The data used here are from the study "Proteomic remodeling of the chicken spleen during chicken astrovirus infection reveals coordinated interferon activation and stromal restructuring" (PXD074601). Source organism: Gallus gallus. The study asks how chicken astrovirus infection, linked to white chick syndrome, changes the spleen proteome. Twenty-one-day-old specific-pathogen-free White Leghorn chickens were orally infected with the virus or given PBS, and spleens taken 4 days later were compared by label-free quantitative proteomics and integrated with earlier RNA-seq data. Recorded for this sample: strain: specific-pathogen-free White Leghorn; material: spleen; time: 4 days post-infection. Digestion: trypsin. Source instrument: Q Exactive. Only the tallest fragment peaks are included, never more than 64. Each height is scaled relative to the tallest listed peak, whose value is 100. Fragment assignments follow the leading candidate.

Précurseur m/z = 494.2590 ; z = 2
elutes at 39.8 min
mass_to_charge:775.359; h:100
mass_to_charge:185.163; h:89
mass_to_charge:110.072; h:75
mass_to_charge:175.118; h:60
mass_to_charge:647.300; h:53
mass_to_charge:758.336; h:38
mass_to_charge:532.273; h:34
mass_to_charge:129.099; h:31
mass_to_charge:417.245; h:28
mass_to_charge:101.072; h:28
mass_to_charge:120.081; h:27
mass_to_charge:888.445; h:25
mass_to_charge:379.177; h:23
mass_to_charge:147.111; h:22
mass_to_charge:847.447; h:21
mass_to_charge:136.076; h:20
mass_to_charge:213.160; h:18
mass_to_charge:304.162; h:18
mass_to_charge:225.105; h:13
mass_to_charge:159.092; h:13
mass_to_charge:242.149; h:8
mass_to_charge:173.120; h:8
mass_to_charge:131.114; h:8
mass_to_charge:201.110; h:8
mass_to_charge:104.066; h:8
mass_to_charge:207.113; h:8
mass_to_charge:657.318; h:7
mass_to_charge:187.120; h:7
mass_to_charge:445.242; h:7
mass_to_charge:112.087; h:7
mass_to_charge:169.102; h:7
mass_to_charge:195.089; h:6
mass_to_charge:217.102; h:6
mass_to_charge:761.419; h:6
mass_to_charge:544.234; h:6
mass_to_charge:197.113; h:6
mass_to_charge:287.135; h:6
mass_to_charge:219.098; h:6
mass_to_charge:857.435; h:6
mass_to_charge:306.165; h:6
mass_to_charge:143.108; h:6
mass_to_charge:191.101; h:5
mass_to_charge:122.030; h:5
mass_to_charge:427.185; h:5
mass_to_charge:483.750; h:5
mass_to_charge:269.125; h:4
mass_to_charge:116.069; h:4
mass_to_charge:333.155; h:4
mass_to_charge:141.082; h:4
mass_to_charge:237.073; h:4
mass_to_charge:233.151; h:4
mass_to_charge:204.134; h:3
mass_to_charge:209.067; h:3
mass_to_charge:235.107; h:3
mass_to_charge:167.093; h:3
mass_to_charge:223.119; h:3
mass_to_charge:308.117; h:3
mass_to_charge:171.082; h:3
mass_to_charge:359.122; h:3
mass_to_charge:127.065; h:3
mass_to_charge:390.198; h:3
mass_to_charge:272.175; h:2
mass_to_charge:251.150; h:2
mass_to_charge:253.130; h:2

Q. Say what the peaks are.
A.
y1+ +R	175.12
y2+ +E	304.16
y3+ +I	417.25
y4+ +D	532.27
y5+ +D	647.30
y6+ +Q	775.36
y7+ +L	888.45
b2+ +VL	213.16
y2-NH3+	287.14
y6-NH3+	758.34
y6-H2O++	379.18
a2+	185.16
int(LQ)	242.15
int(QDD)	359.12
Imm-Q	101.07
Imm-R-NH3	112.09

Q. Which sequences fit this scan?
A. VLQDDIER
Conf.: 99%